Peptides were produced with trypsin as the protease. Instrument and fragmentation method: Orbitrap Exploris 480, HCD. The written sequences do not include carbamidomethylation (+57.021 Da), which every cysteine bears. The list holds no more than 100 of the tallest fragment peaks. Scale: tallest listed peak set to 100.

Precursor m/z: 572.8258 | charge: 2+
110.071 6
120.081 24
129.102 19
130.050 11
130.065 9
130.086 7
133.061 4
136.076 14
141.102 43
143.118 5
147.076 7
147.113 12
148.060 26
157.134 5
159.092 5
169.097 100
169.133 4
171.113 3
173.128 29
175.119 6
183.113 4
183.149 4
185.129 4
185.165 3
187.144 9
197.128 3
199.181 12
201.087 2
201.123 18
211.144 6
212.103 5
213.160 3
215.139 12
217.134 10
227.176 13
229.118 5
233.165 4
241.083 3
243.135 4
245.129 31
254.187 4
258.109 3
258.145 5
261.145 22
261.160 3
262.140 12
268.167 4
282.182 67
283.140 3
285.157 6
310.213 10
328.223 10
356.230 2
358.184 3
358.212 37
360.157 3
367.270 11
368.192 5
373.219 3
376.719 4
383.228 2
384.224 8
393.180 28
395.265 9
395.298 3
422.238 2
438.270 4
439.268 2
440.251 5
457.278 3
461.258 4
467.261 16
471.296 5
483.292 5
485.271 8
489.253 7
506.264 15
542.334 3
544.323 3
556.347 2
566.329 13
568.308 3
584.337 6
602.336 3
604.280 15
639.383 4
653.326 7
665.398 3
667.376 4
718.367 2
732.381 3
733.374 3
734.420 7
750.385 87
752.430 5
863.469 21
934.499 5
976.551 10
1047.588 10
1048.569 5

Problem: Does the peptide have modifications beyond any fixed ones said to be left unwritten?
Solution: None to report.

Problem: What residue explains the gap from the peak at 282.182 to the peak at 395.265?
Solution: The difference is 113.083, which corresponds to leucine or isoleucine (L/I), residue mass 113.084.

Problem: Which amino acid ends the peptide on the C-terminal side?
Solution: That is lysine (K).

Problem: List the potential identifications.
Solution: PAIIPFIMDK
ID confidence: high

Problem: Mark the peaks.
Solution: 120.08 imm F | 129.10 y1-H2O+ | 130.09 y1-NH3+ | 141.10 a2+ | 147.11 y1+ | 157.13 internal-AI-CO | 169.10 b2+ | 183.15 internal-IP-CO | 185.13 internal-AI | 199.18 internal-II-CO | 211.14 internal-IP | 217.13 internal-PF-CO | 227.18 internal-II | 233.17 internal-FI-CO | 245.13 internal-PF | 254.19 a3+ | 261.16 internal-FI | 262.14 y2+ | 282.18 b3+ | 358.21 internal-IPF | 360.16 internal-IMD | 367.27 a4+ | 393.18 y3+ | 395.27 b4+ | 471.30 internal-IIPF | 489.25 internal-PFIM | 506.26 y4+ | 604.28 internal-PFIMD | 639.38 b6+ | 653.33 y5+ | 732.38 y6-H2O+ | 750.39 y6+ | 863.47 y7+ | 976.55 y8+ | 1047.59 y9+

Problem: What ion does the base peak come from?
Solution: That peak, m/z 169.097, is b2+: the first 2 residues (PA), charge 1+.

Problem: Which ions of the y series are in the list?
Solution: y1, y2, y3, y4, y5, y6, y7, y8 and y9.

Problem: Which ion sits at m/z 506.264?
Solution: The signal at m/z 506.264 corresponds to y4+, namely the last 4 residues (IMDK), charge 1+.

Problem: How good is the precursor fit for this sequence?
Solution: Theoretical m/z = 572.8254, thus error = +0.7 ppm.